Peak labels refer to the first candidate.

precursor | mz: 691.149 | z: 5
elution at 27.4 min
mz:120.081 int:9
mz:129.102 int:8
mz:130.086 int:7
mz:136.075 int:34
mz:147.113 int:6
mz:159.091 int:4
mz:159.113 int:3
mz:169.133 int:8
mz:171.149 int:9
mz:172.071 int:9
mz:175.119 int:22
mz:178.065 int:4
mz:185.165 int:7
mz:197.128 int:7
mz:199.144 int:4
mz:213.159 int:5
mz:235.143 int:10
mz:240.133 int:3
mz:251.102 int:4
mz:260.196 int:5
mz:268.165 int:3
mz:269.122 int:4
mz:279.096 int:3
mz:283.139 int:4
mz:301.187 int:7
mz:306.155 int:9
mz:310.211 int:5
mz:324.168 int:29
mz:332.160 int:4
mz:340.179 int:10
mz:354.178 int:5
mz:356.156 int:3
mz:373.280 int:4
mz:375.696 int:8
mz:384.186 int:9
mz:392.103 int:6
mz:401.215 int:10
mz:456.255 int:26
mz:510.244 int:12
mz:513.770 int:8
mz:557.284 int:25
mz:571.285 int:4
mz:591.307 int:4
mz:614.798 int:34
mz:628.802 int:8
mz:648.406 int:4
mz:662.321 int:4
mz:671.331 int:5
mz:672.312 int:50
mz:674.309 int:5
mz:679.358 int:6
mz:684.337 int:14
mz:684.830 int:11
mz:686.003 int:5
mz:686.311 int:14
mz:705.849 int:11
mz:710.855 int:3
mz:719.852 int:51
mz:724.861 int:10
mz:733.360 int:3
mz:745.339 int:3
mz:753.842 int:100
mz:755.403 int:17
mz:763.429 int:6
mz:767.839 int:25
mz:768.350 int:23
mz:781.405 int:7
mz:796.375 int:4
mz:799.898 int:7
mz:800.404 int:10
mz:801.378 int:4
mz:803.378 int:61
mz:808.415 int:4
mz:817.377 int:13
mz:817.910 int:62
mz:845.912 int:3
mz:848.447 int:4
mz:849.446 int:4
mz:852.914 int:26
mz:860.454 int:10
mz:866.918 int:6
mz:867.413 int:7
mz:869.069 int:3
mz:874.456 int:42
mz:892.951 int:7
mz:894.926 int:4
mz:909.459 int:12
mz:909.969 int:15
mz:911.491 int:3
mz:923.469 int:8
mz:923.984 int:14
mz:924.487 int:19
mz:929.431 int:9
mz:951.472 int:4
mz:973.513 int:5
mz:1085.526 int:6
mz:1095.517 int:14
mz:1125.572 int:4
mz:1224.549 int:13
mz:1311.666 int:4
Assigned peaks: 136.08: imm Y, 159.09: imm W, 159.11: a2, 169.13: int. PV-CO, 171.15: int. VV-CO, 175.12: y1, 185.17: int. VL-CO, 197.13: int. PV, 199.14: int. VV, 213.16: int. VL, 251.10: int. YD-CO, 268.17: int. APV, 279.10: int. YD, 283.14: int. PGQ, 306.16: b3-H2O, 310.21: int. PVL, 324.17: b3, 354.18: int. PGQA, 384.19: y3-NH3, 401.22: y3, 456.26: y8++, 510.24: b4, 513.77: y9++, 557.28: y10++, 614.80: y11++, 672.31: y12++, 684.34: b11++, 710.86: b12-H2O++, 719.85: b12++, 745.34: y13-NH3++, 753.84: y13++, 755.40: y7, 801.38: b6, 803.38: y14++, 817.91: b14++, 852.91: y15++, 874.46: b15++, 909.46: y16++, 909.97: y16++ M+1, 911.49: y8, 923.98: b16++, 924.49: b16++ M+1, 929.43: b7, 973.51: b17++, 1085.53: b8
Potential peptides:
  SVHWYQQK(+27.99)PGQAPVLVVYDDSDRPSGIPER | possible

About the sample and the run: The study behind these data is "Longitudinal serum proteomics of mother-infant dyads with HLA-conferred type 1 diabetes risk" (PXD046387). Sample organism: Homo sapiens. Experimental condition: material: serum; clinical group: HLA-conferred type 1 diabetes risk; time: time of delivery. Proteolysis was carried out with trypsin. Instrument and fragmentation method: Q Exactive HF, HCD.